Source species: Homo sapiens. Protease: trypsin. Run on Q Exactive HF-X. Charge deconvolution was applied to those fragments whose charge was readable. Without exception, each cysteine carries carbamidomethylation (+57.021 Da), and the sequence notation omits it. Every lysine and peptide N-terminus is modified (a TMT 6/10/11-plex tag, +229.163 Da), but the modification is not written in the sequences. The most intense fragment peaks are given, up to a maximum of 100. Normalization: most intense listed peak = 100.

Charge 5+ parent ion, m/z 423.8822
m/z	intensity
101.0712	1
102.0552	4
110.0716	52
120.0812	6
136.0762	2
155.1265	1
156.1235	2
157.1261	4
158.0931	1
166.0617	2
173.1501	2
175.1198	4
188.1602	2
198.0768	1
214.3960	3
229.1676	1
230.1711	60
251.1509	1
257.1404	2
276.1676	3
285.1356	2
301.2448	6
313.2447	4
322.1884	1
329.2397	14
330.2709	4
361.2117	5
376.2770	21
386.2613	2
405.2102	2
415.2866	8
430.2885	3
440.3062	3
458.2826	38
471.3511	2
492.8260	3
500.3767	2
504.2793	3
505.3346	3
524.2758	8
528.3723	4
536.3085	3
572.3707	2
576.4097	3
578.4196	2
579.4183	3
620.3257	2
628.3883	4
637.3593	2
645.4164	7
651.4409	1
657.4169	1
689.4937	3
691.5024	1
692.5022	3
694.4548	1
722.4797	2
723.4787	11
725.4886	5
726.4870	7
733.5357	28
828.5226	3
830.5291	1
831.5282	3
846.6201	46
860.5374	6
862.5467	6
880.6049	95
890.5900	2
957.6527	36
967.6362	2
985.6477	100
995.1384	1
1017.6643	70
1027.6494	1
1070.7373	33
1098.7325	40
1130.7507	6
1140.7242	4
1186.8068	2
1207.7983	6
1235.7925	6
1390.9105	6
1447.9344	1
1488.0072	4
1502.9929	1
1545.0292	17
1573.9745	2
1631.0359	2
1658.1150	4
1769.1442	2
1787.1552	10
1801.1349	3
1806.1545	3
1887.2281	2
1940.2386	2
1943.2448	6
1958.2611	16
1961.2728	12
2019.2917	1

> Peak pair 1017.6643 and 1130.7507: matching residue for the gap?
The gap equals 113.0864 and corresponds to leucine or isoleucine (L/I), which has a residue mass of 113.0841.

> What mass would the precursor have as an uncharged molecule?
A neutral mass of 2114.375 Da follows from (m/z − 1.00728) × 5.

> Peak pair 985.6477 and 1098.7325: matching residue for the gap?
The gap is 113.0848, which matches leucine or isoleucine (L/I), residue mass 113.0841.

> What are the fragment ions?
{"376.28": "y1 +K", "733.54": "y2 +K", "880.60": "y3 +F", "1017.66": "y4 +H", "1130.75": "y5 +I", "1488.01": "y6 +K", "1545.03": "y7 +G", "1658.12": "y8 +L", "1787.16": "y9 +E", "329.24": "b1 +V", "458.28": "b2 +E", "628.39": "b4 +LG", "985.65": "b5 +K", "1098.73": "b6 +I", "1235.79": "b7 +H", "1769.14": "y9-H2O", "967.64": "b5-H2O", "301.24": "a1", "430.29": "a2", "957.65": "a5", "1070.74": "a6", "1207.80": "a7", "251.15": "int(IH)", "257.14": "int(HF-CO)", "285.14": "int(HF)", "415.29": "int(GK)", "471.35": "int(KI)", "505.33": "int(FK)", "528.37": "int(LGK)", "657.42": "int(ELGK)", "102.06": "imm. E", "110.07": "imm. H", "120.08": "imm. F", "230.17": "cleaved tag"}

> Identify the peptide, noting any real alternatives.
VELGKIHFKK, firm

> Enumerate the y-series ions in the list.
y1, y2, y3, y4, y5, y6, y7, y8 and y9.